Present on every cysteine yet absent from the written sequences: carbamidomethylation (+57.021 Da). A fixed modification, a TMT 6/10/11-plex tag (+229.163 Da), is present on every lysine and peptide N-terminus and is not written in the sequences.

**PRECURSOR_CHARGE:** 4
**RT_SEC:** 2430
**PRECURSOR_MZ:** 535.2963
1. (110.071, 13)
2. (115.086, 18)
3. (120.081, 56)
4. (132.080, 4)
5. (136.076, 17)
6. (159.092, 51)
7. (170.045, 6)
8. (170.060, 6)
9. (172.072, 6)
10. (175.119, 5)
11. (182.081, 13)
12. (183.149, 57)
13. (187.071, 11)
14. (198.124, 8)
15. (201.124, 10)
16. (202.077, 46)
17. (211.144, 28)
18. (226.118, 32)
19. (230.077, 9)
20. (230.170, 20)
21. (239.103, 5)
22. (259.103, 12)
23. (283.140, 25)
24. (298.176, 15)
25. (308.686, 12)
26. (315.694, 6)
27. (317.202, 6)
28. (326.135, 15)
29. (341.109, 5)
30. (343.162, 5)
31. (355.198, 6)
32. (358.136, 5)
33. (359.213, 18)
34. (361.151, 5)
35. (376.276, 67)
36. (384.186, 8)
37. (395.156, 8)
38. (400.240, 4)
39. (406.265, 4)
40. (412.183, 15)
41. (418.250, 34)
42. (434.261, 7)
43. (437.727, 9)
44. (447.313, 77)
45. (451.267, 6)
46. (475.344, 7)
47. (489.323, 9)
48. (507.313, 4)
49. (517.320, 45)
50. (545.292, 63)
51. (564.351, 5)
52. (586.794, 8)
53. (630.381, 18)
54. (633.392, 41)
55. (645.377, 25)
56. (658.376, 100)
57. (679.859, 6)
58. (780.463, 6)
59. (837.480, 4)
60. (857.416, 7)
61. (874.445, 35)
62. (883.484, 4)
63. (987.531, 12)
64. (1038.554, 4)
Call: STVQNDLLSNGFWAK
Posterior probability: 99%
Monoisotopic mass: 2137.1573 Da | Precursor mass error: -0.6 ppm | Explained intensity: 47% | Cleavages seen: 12 of 14 | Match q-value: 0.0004 | Measured neutral mass: 2137.156 Da | Cleavage: one end was not made by the enzyme | Residues the ladder does not order: N5-D6, S9-N10
Explained peaks:
- 376.276: y1
- 447.313: y2
- 633.392: y3
- 780.463: y4
- 837.480: y5
- 1038.554: y7
- 317.202: b1
- 418.250: b2
- 517.320: b3
- 645.377: b4
- 874.445: b6
- 987.531: b7
- 308.686: y3-NH3^2+
- 400.240: b2-H2O
- 857.416: b6-NH3
- 489.323: a3
- 172.072: internal NG
- 201.124: internal TV
- 230.077: internal ND
- 259.103: internal SNG
- 343.162: internal NDL
- 358.136: internal QND
- 120.081: Imm-F
- 159.092: Imm-W
- 230.170: tag ion

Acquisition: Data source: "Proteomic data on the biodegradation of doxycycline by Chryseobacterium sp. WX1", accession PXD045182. This sample is of Chryseobacterium sp. P567 origin. Experimental condition: strain: WX1; material: cells; time: 24 h; medium: doxycycline degradation medium. Proteolytic enzyme: trypsin. MS instrument: Orbitrap Exploris 480 | fragmentation: HCD.